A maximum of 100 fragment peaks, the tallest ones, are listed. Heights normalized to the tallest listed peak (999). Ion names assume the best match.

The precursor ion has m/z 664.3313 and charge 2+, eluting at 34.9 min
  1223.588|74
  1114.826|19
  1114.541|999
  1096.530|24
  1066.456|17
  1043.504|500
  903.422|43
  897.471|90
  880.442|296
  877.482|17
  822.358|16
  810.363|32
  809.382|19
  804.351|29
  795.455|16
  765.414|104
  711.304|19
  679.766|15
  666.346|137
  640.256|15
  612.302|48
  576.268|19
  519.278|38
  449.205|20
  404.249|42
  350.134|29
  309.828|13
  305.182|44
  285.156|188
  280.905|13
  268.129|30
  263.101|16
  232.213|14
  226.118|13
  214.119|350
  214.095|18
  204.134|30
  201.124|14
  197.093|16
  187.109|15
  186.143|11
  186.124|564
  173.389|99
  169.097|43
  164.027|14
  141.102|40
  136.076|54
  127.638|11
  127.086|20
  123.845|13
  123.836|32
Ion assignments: 204.134 y2 +GK; 305.182 y3 +T; 404.249 y4 +V; 519.278 y5 +D; 666.346 y6 +F; 765.414 y7 +V; 880.442 y8 +D; 1043.504 y9 +Y; 1114.541 y10 +A; 214.119 b2 +NV; 285.156 b3 +A; 809.382 b7; 187.109 y2-NH3; 1096.530 y10-H2O; 197.093 b2-NH3; 268.129 b3-NH3; 186.124 a2; 201.124 internal VT; 263.101 internal FD; 350.134 internal AYD; 449.205 internal VAYD; 136.076 immonium Y
Proposed peptide: NVAYDVFDVTGK (99%)
PTMs: none; Chemical formula: C60H90N14O20; Theoretical neutral mass: 1326.6456 Da; Mass error: +1.9 ppm; Bonds covered: 9 of 11; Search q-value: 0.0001; Source protein: Citrate synthase (aarA, A0A0D8FWD8); Residues: 317-328; Protein's organism: Ferrimicrobium acidiphilum

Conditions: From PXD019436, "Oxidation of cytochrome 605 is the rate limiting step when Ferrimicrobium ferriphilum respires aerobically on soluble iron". The analysed material came from Ferrimicrobium acidiphilum DSM 19497. Experimental condition: run type: fraction series; strain: DSM 19497; material: cells; fraction: basic reverse phase fraction 09. The proteins had been digested by trypsin. MS2 spectra: HCD, acquired on Orbitrap Fusion.